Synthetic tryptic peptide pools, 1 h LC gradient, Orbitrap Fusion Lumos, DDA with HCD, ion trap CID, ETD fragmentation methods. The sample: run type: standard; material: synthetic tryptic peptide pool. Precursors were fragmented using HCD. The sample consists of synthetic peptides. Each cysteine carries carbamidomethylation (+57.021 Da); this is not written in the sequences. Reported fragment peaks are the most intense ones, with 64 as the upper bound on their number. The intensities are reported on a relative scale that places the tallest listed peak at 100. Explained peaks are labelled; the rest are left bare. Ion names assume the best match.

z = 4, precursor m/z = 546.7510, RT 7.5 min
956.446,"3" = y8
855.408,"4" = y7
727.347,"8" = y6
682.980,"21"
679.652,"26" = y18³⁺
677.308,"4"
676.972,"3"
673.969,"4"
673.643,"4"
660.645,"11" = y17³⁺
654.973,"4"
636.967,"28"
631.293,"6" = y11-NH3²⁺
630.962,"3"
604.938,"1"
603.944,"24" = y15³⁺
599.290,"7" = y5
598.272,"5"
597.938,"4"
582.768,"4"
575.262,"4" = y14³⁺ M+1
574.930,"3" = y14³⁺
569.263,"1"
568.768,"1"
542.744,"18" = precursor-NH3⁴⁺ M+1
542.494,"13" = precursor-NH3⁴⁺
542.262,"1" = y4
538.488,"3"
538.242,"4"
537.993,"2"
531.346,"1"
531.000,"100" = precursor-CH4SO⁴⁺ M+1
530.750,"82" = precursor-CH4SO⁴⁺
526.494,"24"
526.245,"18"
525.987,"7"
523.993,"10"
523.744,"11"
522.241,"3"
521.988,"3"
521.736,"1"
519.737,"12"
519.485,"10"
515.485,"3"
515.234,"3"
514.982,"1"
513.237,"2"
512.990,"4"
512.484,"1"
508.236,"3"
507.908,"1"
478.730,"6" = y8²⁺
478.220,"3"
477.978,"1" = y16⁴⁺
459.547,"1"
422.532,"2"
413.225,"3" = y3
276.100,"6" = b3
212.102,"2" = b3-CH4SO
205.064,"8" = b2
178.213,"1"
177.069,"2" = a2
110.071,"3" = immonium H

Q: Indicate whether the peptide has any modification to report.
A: Yes, as follows: oxidation on M1.

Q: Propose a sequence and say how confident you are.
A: M(ox)GAVSCRQGQHTQQGEHTR
Match probability: 99%